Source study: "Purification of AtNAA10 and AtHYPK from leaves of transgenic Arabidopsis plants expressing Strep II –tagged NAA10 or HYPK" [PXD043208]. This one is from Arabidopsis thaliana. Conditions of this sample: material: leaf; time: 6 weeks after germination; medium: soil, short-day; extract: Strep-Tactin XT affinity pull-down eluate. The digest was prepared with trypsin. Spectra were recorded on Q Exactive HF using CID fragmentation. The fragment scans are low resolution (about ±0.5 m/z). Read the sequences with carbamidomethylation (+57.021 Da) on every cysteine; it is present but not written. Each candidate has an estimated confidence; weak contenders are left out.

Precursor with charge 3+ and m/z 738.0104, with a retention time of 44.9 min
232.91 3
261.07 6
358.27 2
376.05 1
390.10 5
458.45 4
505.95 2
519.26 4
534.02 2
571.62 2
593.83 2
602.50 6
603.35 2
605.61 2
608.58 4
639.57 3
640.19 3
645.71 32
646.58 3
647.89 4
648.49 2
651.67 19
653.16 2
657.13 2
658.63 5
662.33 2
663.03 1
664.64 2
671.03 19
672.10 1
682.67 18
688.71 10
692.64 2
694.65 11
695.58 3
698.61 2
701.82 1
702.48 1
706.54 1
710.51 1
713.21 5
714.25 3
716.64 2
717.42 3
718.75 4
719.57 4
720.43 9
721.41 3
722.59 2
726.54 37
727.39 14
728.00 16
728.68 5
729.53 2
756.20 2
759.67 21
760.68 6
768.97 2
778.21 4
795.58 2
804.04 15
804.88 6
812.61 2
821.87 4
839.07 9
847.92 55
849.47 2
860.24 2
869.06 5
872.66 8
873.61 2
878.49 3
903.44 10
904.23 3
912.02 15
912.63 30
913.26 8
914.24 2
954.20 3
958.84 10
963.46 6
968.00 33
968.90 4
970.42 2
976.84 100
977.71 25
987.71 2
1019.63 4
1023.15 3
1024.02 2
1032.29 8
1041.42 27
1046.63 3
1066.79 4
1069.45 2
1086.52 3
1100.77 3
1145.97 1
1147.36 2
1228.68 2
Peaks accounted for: 458.45 -> y4, 571.62 -> y5 +L, 658.63 -> y6 +S, 759.67 -> y7 +T, 872.66 -> y8 +I, 1066.79 -> y10 +GH, 534.02 -> y10 2+, 682.67 -> y12 2+ +CH, 804.04 -> y14 2+ +NE, 847.92 -> y15 2+ +S, 912.02 -> y16 2+ +E, 976.84 -> y17 2+ +E, 651.67 -> y17 3+, 1041.42 -> y18 2+ +E, 694.65 -> y18 3+, 519.26 -> b4, 720.43 -> b6 +SN, 849.47 -> b7 +E, 671.03 -> b11 2+, 1019.63 -> b18 2+, 645.71 -> y17-H2O 3+, 721.41 -> b6 13C, 760.68 -> y7 13C, 873.61 -> y8 13C
ID: MEEESNECHGHITSLAVLR 0.99
Modifications: only the fixed ones
Formula: C90H146N28O33S2
Precursor mass error: +2.0 ppm
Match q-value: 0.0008
Neutral mass: 2211.009 Da
Order not shown by the fragments: C8-H9, G10-H11, A16-L18